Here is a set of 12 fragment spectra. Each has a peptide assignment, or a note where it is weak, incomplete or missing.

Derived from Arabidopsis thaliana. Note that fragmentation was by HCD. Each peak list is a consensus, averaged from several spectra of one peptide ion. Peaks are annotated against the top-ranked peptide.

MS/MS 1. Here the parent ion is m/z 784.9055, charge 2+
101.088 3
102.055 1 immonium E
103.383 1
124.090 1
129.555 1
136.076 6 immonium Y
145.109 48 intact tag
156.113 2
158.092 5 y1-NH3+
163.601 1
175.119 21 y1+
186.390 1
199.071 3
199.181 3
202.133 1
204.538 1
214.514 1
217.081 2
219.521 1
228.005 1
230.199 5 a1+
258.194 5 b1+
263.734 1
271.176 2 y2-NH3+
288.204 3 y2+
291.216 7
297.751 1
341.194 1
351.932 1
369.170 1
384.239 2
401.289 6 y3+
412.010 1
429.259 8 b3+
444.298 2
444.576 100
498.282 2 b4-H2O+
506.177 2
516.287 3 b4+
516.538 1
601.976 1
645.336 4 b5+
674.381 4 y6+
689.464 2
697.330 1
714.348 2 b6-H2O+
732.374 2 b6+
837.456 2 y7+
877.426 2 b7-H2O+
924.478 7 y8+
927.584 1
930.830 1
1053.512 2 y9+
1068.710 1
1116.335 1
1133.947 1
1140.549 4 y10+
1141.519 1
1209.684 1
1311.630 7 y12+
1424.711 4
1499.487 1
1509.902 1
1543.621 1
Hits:
1. (+144.10)-IGNSESYGSELLR [99%]
Mods: an iTRAQ 4-plex tag on the N-terminus; Calculated mass: 1567.7964 Da; Bond coverage: 9 of 12; Species: Arabidopsis thaliana

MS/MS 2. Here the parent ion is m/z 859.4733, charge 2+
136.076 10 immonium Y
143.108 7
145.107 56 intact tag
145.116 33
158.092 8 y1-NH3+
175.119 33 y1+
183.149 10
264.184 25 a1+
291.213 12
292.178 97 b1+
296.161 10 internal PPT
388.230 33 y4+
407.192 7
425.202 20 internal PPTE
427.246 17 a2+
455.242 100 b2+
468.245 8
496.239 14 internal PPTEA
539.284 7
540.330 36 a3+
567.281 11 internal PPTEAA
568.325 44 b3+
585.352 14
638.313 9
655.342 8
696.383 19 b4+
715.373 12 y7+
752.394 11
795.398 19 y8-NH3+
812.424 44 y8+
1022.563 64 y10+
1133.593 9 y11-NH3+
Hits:
1. (+144.10)-FYLQPLPPTEAAAR [99%]
Mods: an iTRAQ 4-plex tag on the N-terminus; Calculated mass: 1716.9321 Da; Bond coverage: 8 of 13; Species: Arabidopsis thaliana

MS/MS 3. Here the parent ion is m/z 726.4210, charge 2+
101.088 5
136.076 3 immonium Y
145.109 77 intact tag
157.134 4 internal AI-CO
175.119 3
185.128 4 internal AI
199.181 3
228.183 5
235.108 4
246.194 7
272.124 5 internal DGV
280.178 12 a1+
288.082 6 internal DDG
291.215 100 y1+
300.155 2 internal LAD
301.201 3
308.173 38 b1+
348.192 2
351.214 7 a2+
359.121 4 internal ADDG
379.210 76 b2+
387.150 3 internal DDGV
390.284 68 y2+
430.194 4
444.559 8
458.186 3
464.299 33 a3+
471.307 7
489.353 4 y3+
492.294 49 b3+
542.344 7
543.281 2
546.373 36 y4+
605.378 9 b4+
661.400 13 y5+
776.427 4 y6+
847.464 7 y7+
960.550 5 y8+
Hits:
1. (+144.10)-YAILADDGVVK(+144.10) [99%]
Mods: an iTRAQ 4-plex tag on the N-terminus and an iTRAQ 4-plex tag on K11; Calculated mass: 1450.8275 Da; Bond coverage: 10 of 10; Species: Arabidopsis thaliana

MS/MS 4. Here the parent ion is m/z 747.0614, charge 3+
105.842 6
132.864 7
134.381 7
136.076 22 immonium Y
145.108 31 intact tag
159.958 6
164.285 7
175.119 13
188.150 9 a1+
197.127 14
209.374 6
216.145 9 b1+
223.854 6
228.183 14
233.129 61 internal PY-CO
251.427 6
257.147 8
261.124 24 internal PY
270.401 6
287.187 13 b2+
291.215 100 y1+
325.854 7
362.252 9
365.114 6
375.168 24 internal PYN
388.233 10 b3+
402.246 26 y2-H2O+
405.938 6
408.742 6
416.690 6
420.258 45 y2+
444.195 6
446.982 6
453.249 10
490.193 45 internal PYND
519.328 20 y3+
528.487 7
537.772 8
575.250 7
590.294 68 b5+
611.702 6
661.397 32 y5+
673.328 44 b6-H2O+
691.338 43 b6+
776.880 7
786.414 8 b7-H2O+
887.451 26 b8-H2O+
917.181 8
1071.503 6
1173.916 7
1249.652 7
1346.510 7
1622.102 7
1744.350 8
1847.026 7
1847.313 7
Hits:
1. (+144.10)-AATSDTLTAPYNDIAAVEK(+144.10) [99%]
Mods: an iTRAQ 4-plex tag on the N-terminus and an iTRAQ 4-plex tag on K19; Calculated mass: 2238.1623 Da; Bond coverage: 9 of 18; Species: Arabidopsis thaliana

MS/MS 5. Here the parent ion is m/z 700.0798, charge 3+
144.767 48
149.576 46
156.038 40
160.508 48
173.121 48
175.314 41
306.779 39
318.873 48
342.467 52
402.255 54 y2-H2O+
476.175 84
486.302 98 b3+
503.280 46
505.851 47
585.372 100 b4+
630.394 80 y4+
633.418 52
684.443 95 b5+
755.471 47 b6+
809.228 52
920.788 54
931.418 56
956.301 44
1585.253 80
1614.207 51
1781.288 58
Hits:
1. (+144.10)-IVEVVAETTAPLTPIEK(+144.10) [90%]
Mods: an iTRAQ 4-plex tag on the N-terminus and an iTRAQ 4-plex tag on K17; Calculated mass: 2097.2177 Da; Bond coverage: 5 of 16; Species: Arabidopsis thaliana

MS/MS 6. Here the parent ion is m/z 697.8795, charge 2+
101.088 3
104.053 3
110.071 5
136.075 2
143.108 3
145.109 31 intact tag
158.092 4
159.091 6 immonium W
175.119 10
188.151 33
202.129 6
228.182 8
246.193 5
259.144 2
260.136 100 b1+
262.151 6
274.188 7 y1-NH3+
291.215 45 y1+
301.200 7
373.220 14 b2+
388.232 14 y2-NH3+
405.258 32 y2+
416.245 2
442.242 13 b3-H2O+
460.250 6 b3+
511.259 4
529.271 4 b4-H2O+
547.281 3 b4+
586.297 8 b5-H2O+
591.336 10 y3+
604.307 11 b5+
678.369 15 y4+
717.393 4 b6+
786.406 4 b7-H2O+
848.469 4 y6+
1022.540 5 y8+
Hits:
1. (+144.10)-DISSGLSWNK(+144.10) [99%]
Mods: an iTRAQ 4-plex tag on the N-terminus and an iTRAQ 4-plex tag on K10; Calculated mass: 1393.7445 Da; Bond coverage: 9 of 9; Species: Arabidopsis thaliana

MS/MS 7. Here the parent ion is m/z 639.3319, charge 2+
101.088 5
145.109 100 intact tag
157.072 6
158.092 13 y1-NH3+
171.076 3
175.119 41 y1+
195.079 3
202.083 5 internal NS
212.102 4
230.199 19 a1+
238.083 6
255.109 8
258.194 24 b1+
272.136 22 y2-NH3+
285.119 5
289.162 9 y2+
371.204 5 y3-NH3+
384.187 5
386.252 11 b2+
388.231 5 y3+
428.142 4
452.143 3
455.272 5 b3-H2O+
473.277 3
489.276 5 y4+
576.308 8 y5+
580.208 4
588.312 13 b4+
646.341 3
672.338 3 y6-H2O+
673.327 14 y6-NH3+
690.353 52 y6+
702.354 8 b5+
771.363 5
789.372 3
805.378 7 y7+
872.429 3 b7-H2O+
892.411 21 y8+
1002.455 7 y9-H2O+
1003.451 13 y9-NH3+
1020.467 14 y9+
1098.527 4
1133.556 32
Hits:
1. (+144.10)-LQSDNSTVNR [99%]
Mods: an iTRAQ 4-plex tag on the N-terminus; Calculated mass: 1276.6493 Da; Bond coverage: 9 of 9; Species: Arabidopsis thaliana

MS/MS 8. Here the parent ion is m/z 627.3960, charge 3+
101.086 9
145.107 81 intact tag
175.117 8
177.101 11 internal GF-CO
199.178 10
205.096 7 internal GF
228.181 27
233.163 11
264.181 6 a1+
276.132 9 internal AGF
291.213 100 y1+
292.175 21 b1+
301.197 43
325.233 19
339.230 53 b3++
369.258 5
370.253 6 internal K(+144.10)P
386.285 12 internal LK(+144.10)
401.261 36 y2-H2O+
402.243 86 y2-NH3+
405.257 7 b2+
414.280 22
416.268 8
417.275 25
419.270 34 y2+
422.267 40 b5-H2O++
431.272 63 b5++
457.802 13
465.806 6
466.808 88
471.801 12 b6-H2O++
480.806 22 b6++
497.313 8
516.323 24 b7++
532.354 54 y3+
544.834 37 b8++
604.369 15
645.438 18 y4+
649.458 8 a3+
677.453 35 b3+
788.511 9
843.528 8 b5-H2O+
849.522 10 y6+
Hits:
1. (+144.10)-FLK(+144.10)PSVAGFLLQK(+144.10) [99%]
Mods: an iTRAQ 4-plex tag on the N-terminus, an iTRAQ 4-plex tag on K3 and an iTRAQ 4-plex tag on K13; Calculated mass: 1879.1661 Da; Bond coverage: 11 of 12

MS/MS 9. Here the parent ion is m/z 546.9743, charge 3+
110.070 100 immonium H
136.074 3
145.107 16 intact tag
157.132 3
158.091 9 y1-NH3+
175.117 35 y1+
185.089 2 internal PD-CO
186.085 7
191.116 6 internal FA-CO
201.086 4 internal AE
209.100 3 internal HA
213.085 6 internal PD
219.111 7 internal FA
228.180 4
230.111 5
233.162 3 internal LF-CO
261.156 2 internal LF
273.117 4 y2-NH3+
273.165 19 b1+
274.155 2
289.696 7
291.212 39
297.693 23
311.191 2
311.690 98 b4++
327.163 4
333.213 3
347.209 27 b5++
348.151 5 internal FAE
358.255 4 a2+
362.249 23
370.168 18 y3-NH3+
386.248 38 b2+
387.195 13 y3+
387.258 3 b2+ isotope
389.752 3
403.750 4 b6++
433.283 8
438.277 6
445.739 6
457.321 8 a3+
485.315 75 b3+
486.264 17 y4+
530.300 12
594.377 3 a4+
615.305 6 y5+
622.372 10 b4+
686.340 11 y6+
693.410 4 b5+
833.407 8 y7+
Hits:
1. (+144.10)-QIVHALFAEVPDR [99%]
Mods: an iTRAQ 4-plex tag on the N-terminus; Calculated mass: 1637.9011 Da; Bond coverage: 11 of 12; Species: Arabidopsis thaliana

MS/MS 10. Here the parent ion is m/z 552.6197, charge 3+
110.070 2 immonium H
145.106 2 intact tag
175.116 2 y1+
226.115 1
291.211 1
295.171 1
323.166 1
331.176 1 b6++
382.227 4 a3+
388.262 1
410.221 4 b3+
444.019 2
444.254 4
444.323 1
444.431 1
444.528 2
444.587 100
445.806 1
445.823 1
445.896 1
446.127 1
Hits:
1. (+144.10)-AGHPPGAINVEMYR [60%]

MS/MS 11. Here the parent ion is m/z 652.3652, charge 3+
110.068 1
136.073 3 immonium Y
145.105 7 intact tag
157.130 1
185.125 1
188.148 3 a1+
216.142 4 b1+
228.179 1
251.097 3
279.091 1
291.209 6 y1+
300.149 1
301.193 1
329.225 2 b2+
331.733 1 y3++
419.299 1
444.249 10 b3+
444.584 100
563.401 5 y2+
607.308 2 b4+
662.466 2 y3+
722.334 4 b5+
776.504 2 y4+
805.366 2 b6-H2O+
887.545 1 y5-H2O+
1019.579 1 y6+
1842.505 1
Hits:
1. (+144.10)-ALDYDTLNENVK(+144.10)K(+144.10) [99%]
Mods: an iTRAQ 4-plex tag on the N-terminus, an iTRAQ 4-plex tag on K12 and an iTRAQ 4-plex tag on K13; Calculated mass: 1954.0737 Da; Bond coverage: 10 of 12; Species: Arabidopsis thaliana

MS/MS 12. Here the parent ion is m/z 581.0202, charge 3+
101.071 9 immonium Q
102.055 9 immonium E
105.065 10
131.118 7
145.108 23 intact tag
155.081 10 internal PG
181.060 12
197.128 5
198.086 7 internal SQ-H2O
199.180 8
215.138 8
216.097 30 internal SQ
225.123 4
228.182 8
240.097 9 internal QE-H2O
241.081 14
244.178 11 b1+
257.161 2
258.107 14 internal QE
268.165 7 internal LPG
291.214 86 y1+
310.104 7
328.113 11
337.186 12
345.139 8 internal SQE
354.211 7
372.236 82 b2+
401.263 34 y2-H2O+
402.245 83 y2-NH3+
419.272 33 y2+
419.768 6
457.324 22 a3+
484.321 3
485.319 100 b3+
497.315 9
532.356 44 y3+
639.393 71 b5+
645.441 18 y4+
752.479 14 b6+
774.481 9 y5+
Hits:
1. (+144.10)-VQLPGLSQELLQK(+144.10) [99%]
Mods: an iTRAQ 4-plex tag on the N-terminus and an iTRAQ 4-plex tag on K13; Calculated mass: 1740.0389 Da; Bond coverage: 10 of 12